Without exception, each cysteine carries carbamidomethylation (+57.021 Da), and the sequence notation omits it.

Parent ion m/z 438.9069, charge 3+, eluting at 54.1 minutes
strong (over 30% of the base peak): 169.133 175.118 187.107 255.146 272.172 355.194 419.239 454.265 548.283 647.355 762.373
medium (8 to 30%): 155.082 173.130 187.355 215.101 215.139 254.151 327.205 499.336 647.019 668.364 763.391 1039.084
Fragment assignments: 548.28 is y4+, 419.24 is y3+, 272.17 is y2+, 175.12 is y1+, 255.15 is y2-NH3+, 187.11 is int(VD-CO), 647.36 is y5+, 355.19 is b4+, 762.37 is y6+, 454.27 is b5+, 155.08 is int(GP), 173.13 is a2+, 254.15 is int(GPV), 327.21 is a4+, 668.36 is b7+, 215.10 is int(VD)
Likeliest peptide: VTGPVVDVEFPR
Match confidence: confident
Other possibilities: none
Mods: none
Calculated monoisotopic mass: 1313.6980 Da
Error: +0.7 ppm
Explained intensity: 79%
Protein match: ATP synthase subunit beta (atpD, P9WPU5)
Taxon: Mycobacterium tuberculosis
Order not fixed by the main ion series: V1-P4

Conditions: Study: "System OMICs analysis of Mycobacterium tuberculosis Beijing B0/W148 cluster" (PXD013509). Organism of origin: Mycobacterium tuberculosis. Sample details: material: cells; medium: Middlebrook 7H9 with OADC; extract: whole-cell lysate, in-gel trypsin digest. Proteins were digested with trypsin. Instrument used: Q Exactive.